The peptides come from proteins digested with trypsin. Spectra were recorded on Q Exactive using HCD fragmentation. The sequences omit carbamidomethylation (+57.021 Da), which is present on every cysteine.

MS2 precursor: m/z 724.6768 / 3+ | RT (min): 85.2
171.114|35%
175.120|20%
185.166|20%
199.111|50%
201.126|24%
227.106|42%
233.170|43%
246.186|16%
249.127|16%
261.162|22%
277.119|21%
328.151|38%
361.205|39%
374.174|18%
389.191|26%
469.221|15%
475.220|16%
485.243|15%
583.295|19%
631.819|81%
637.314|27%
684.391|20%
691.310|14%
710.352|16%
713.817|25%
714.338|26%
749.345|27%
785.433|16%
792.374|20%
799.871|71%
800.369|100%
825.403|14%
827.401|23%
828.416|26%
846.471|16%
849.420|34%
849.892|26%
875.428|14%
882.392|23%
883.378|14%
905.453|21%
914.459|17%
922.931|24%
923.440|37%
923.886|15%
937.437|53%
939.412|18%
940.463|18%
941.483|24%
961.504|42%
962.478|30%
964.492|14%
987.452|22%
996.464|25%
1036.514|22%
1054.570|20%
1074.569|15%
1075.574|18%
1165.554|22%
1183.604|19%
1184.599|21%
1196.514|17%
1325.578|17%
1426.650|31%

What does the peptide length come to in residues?
Its length is 17 residues.

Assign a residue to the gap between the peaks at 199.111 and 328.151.
The separation is 129.040, consistent with glutamate (E) at residue mass 129.043.

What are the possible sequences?
TPEFVTATECVHYFEWR
Chance of being right: 98%
Also possible: nothing close

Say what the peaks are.
171.114 a2
175.120 y1
199.111 b2
328.151 b3
361.205 y2
374.174 int PEF
469.221 y6^2+
475.220 b4
637.314 y4
713.817 y10^2+
749.345 y11^2+
799.871 y12^2+
800.369 y5
922.931 y14^2+
923.440 y14^2+ M+1
937.437 y6
987.452 y15^2+
1036.514 y7
1325.578 y9
1426.650 y10

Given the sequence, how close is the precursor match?
Theory gives m/z 724.6667; the error is then +14.0 ppm.

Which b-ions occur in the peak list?
b2, b3 and b4.

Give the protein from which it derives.
Cation-independent mannose-6-phosphate receptor (IGF2R, P11717), residues 140 to 156.

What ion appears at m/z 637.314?
m/z 637.314 = y4; the last 4 residues (FEWR), charge 1+.